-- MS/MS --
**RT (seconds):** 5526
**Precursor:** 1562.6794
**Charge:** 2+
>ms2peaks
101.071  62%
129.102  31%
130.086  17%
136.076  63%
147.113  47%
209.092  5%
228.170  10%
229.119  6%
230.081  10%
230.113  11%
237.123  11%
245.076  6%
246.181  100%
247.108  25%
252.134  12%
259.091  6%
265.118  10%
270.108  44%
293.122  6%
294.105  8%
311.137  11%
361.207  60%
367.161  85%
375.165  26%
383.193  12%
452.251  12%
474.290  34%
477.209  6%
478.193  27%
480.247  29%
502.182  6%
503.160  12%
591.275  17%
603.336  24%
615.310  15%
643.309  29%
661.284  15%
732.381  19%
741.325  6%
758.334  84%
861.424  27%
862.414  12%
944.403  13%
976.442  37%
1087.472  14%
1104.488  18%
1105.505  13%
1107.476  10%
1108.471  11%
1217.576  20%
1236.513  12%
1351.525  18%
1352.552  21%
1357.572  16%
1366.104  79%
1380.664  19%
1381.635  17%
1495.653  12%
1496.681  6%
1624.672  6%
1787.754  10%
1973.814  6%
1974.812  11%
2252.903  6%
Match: YTQPPGDLYDWYEDYLQDEEEIDVK via the M+1 peak (confidence 0.80)
Measured neutral mass: 3123.344 Da (M+1 peak)
Ion assignments:
m/z 147.113: y1
m/z 246.181: y2
m/z 361.207: y3
m/z 474.290: y4
m/z 603.336: y5
m/z 732.381: y6
m/z 861.424: y7
m/z 976.442: y8
m/z 1104.488: y9
m/z 1217.576: y10
m/z 1380.664: y11
m/z 1495.653: y12
m/z 1787.754: y14
m/z 1366.104: y22²⁺
m/z 265.118: b2
m/z 129.102: y1-H2O
m/z 130.086: y1-NH3
m/z 228.170: y2-H2O
m/z 1087.472: y9-NH3
m/z 1357.572: y22-NH3²⁺
m/z 247.108: b2-H2O
m/z 375.165: b3-H2O
m/z 741.325: b7-H2O
m/z 237.123: a2
m/z 229.119: internal DL
m/z 230.113: internal TQ
m/z 245.076: internal ED
m/z 252.134: internal PPG
m/z 259.091: internal EE
m/z 270.108: internal PGD
m/z 367.161: internal PPGD
m/z 383.193: internal PGDL
m/z 480.247: internal PPGDL
m/z 503.160: internal DEEE
m/z 643.309: internal PPGDLY
m/z 661.284: internal PGDLYD
m/z 101.071: immonium Q
m/z 136.076: immonium Y

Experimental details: Organism: Drosophila melanogaster. Protease for the digest: trypsin. Mass spectrometer Q Exactive, fragmentation HCD.